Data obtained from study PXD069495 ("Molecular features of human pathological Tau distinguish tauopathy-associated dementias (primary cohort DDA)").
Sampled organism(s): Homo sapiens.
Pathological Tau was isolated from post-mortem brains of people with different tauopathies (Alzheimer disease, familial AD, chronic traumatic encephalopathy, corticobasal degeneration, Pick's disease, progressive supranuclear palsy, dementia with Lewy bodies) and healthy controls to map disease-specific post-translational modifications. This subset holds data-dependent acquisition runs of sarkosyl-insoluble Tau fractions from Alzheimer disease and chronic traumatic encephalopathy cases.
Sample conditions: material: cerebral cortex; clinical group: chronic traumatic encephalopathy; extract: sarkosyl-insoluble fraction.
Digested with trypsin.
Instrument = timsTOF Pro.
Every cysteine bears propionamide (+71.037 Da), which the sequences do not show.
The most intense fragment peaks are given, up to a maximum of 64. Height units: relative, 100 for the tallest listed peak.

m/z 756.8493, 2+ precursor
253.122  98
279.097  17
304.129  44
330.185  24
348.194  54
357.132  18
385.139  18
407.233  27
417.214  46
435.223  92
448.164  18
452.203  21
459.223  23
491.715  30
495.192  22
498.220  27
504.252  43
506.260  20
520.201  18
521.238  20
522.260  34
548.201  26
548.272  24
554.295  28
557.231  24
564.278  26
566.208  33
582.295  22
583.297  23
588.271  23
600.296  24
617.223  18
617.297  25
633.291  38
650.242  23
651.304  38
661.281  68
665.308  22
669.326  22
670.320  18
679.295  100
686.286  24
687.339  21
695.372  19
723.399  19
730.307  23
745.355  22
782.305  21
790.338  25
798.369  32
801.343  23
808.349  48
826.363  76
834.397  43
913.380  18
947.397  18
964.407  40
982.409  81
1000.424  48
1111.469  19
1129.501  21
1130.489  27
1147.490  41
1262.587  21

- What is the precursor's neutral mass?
  Neutral mass: 1511.684 Da; formula: (m/z − 1.00728) × 2.

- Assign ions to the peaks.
  253.122	y2
279.097	b2
348.194	y3-H2O
435.223	internal LFSS
548.201	b5-H2O
566.208	b5
582.295	y5-H2O
600.296	y5
661.281	b6-H2O
669.326	y6-H2O
679.295	b6
687.339	y6
798.369	a7
808.349	b7-H2O
826.363	b7
834.397	y7
913.380	b8
982.409	b9-H2O
1000.424	b9
1129.501	b10-H2O
1147.490	b10

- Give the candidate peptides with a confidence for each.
  YDEGTLFSSFLSF [0.99]

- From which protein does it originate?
  Calcium-dependent secretion activator 1 (CADPS, Q9ULU8), residues 1199 to 1211.